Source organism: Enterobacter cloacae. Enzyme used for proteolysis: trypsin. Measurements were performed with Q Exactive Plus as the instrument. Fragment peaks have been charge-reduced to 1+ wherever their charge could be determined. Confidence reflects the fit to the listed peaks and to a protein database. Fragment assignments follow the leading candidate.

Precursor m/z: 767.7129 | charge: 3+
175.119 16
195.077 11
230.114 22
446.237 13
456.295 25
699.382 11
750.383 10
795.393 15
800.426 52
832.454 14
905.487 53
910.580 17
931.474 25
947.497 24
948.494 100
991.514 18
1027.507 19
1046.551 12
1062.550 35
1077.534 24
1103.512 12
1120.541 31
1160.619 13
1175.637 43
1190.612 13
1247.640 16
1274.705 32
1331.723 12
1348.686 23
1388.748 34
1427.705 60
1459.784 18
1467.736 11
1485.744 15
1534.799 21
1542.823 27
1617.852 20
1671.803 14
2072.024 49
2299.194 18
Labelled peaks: 175.119 = y1, 456.295 = y4, 699.382 = y6, 800.426 = y7, 947.497 = y8, 1160.619 = y10, 1247.640 = y11, 1348.686 = y12, 1485.744 = y13, 2072.024 = y18, 230.114 = b2, 1467.736 = y13-H2O, 1027.507 = y18-H2O++
Putative peptide: TQGETLWHTSNVFTNEPALR (99%)
Modified residues: none
Chemical formula: C101H153N29O33
Error: -0.7 ppm
Precursor neutral mass: 2300.117 Da
Residues the ladder does not order: T1-Q2, G3-W7, N11-V12, N15-E16, P17-L19